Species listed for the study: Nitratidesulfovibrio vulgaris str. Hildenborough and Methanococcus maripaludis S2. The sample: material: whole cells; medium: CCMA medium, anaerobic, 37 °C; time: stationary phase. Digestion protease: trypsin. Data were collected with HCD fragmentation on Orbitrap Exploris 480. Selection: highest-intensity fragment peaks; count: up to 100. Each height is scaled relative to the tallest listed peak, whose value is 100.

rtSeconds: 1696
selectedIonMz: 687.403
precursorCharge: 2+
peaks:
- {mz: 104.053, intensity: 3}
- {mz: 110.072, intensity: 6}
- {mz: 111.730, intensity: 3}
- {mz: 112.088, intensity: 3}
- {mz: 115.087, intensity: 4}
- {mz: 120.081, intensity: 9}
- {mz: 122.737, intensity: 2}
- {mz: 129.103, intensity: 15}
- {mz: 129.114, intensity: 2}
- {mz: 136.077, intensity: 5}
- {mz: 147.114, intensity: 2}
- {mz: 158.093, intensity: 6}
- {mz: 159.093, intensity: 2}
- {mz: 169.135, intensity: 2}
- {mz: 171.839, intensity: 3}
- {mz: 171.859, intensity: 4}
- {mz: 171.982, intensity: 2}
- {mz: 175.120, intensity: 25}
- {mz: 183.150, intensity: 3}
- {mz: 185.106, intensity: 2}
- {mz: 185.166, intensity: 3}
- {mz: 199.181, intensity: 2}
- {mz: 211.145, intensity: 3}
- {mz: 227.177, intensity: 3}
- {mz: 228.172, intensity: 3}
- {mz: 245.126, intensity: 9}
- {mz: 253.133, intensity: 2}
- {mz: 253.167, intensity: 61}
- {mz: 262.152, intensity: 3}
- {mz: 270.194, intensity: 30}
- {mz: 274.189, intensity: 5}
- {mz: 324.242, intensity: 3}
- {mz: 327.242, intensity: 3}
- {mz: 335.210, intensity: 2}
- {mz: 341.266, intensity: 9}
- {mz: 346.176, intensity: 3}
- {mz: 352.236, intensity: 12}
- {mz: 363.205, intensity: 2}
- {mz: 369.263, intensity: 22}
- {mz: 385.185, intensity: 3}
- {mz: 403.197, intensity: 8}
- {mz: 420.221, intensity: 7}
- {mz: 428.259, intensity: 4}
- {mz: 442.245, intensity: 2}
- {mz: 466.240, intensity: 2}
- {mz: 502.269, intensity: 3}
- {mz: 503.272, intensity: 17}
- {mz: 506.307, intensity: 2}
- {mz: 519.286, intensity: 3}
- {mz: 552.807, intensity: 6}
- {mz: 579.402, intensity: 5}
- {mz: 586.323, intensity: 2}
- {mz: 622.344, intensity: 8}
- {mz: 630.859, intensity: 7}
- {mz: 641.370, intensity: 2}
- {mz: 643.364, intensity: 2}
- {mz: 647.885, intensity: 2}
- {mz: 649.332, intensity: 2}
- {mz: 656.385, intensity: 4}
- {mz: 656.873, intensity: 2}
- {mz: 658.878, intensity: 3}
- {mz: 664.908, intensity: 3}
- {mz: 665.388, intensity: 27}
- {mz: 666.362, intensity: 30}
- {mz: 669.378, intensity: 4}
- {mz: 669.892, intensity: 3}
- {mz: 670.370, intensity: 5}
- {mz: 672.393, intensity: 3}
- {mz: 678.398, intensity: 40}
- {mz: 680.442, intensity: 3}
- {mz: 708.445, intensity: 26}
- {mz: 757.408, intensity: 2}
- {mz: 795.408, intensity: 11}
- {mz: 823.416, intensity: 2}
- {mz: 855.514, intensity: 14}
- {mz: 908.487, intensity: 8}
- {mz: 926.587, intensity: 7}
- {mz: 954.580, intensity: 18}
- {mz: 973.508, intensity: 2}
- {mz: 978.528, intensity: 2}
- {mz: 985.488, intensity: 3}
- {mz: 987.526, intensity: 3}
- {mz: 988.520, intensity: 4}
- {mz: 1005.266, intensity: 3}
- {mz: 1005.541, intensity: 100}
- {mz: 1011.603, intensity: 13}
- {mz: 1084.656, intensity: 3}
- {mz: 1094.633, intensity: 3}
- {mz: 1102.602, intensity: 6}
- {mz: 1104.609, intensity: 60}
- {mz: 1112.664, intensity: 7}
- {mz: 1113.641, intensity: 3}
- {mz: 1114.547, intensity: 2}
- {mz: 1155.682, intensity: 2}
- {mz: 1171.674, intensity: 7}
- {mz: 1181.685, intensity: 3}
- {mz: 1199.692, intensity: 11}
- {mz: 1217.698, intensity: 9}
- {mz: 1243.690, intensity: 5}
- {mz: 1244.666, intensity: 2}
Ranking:
* IRVPLEFVGTSR	99%
Modifications: none | Theoretical neutral mass: 1372.7827 Da | Bond coverage: 11 of 11 | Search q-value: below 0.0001 | From protein: Large ribosomal subunit protein bL25 (rplY, Q72BR0) | Protein's organism: Nitratidesulfovibrio vulgaris | Precursor neutral mass: 1372.791 Da
Annotation: 112.09 -> R-NH3 immonium, 120.08 -> F immonium, 129.11 -> R immonium, 158.09 -> y_1-NH3, 175.12 -> y_1, 183.15 -> internal PL-CO, 211.15 -> internal PL, 245.13 -> y_2-NH3, 253.17 -> b_2-NH3, 262.15 -> y_2, 270.19 -> b_2, 341.27 -> a_3, 346.18 -> y_3-NH3, 352.24 -> b_3-NH3, 363.21 -> y_3, 369.26 -> b_3, 403.20 -> y_4-NH3, 420.22 -> y_4, 428.26 -> b_7++, 502.27 -> y_5-NH3, 503.27 -> y_9++, 506.31 -> b_9++, 519.29 -> y_5, 552.81 -> y_10++, 579.40 -> b_5, 586.32 -> internal PLEFV, 622.34 -> y_11-NH3++, 630.86 -> y_11++, 649.33 -> y_6-NH3, 666.36 -> y_6, 678.40 -> precursor-H2O++, 708.45 -> b_6, 795.41 -> y_7, 855.51 -> b_7, 908.49 -> y_8, 926.59 -> a_8, 954.58 -> b_8, 987.53 -> y_9-H2O, 988.52 -> y_9-NH3, 1005.54 -> y_9, 1011.60 -> b_9, 1084.66 -> a_10, 1094.63 -> b_10-H2O, 1104.61 -> y_10, 1112.66 -> b_10, 1181.69 -> b_11-H2O, 1199.69 -> b_11, 1243.69 -> y_11-NH3